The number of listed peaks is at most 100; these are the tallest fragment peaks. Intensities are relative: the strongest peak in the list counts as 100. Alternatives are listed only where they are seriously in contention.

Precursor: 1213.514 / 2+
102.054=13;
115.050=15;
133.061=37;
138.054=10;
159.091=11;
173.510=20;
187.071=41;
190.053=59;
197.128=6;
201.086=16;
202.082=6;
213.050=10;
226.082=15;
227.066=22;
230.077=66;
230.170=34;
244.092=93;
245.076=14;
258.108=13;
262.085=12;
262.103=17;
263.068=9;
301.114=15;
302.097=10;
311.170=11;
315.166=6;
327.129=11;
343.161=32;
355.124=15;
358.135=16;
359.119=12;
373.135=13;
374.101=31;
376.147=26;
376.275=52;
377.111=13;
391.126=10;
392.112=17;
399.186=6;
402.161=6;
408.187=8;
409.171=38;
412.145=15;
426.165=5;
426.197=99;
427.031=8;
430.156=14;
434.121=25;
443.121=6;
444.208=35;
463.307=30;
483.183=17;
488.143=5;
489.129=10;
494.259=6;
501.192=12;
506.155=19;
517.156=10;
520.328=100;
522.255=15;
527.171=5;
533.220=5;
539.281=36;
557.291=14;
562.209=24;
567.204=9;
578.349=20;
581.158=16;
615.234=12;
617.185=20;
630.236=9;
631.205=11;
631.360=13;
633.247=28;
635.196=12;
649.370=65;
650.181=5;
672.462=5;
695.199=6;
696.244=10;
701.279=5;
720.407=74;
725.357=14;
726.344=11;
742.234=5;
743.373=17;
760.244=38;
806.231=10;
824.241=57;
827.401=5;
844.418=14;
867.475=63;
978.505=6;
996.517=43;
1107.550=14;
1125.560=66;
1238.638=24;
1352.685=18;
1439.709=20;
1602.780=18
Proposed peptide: [Acetyl]-M[Oxidation]EDM[Oxidation]NEYSNIEEFAEGSK[TMT6plex]
Reliability: very strong
Other possibilities: -
Calculated monoisotopic mass: 2425.0140 Da; Explained intensity: 47%; Bond coverage: 16 of 17; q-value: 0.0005; Protein's organism: Homo sapiens; Residues whose order the peaks leave open: E2-D3
Peak identities:
Imm-E: 102.054
b1: 190.053
tag ion: 230.170
int(AEG): 258.108
int(SNI): 315.166
int(EDM[Oxidation]-H2O): 374.101
y1: 376.275
int(DM[Oxidation]N): 377.111
int(M[Oxidation]NE): 391.126
int(EDM[Oxidation]): 392.112
b3: 434.121
int(SNIE): 444.208
y2: 463.307
int(EDM[Oxidation]N): 506.155
b4-CH4SO: 517.156
y3: 520.328
b4: 581.158
b5-CH4SO: 631.205
y4-H2O: 631.360
y4: 649.370
b5: 695.199
y5: 720.407
b6-CH4SO: 760.244
b6-H2O: 806.231
b6: 824.241
y6: 867.475
y7-H2O: 978.505
y7: 996.517
y8-H2O: 1107.550
y8: 1125.560
y9: 1238.638
y10: 1352.685
y11: 1439.709
y12: 1602.780

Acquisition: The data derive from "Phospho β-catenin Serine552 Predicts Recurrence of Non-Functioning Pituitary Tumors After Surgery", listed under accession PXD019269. The analysed material came from Homo sapiens. Sample conditions: material: pituitary tumour tissue; clinical group: non-functioning pituitary tumour; extract: TiO2 phosphopeptide enrichment; tmt channels: non-invasive/non-recurrent (126), invasive (127, 129), recurrent (130); fraction: bRPLC fraction 12. Proteolytic enzyme: trypsin. The mass spectrometer used was LTQ Orbitrap, with HCD as the fragmentation method.